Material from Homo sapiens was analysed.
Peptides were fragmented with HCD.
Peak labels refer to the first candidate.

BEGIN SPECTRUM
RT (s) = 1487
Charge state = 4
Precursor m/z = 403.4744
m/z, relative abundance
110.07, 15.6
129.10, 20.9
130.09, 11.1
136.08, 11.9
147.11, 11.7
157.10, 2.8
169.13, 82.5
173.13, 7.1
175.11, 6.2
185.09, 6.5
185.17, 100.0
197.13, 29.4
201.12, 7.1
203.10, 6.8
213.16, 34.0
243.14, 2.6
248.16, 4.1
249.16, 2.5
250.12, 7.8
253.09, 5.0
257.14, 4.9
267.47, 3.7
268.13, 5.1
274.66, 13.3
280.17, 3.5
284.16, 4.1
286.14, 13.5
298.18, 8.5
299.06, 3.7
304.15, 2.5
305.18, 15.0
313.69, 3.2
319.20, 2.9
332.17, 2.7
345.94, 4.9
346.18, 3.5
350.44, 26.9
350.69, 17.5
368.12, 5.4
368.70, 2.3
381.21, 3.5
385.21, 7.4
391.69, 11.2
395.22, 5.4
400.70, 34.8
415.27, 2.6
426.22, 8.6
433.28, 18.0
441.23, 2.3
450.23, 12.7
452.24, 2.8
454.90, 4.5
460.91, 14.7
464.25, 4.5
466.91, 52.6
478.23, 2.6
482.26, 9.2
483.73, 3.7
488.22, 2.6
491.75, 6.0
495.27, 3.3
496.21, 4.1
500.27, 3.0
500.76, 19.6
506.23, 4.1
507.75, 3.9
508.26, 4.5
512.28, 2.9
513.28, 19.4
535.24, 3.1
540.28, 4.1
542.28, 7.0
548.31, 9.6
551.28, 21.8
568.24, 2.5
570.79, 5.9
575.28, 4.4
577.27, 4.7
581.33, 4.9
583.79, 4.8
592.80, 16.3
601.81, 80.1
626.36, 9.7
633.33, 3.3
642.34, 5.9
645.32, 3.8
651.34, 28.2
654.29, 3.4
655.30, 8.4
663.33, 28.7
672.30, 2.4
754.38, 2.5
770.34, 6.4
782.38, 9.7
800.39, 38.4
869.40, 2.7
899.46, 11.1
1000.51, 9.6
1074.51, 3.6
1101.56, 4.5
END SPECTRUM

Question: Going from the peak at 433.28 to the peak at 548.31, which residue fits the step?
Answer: It works out to 115.03, which fits aspartate (D) (residue mass 115.03).

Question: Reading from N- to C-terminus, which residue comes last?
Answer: The residue is lysine (K).

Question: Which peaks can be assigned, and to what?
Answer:
110.07 → H immonium
129.10 → y1-H2O
130.09 → y1-NH3
147.11 → y1
169.13 → int(VP-CO)
173.13 → int(VT-CO)
175.11 → int(TT-CO)
185.09 → int(TT-H2O)
185.17 → a2
197.13 → int(VP)
201.12 → int(VT)
203.10 → int(TT)
213.16 → b2
248.16 → y2
253.09 → int(HD)
267.47 → y7(3+)
274.66 → y5(2+)
280.17 → int(PVT-H2O)
286.14 → int(TTT-H2O)
298.18 → int(PVT)
304.15 → int(TTT)
305.18 → y3
332.17 → y6(2+)
350.44 → y13(4+)
350.69 → y13(4+) M+1
368.12 → int(HDD)
391.69 → y7-H2O(2+)
400.70 → y7(2+)
415.27 → y4-H2O
433.28 → y4
441.23 → y8-H2O(2+)
450.23 → y8(2+)
466.91 → y13(3+)
491.75 → y9-H2O(2+)
500.27 → int(PVTTT)
500.76 → y9(2+)
542.28 → y10-H2O(2+)
548.31 → y5
551.28 → y10(2+)
592.80 → y11-H2O(2+)
601.81 → y11(2+)
642.34 → y12-H2O(2+)
645.32 → y6-H2O
651.34 → y12(2+)
663.33 → y6
782.38 → y7-H2O
800.39 → y7
899.46 → y8
1000.51 → y9
1101.56 → y10

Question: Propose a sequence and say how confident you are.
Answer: IVPVTTTVHDDKGTK (99%)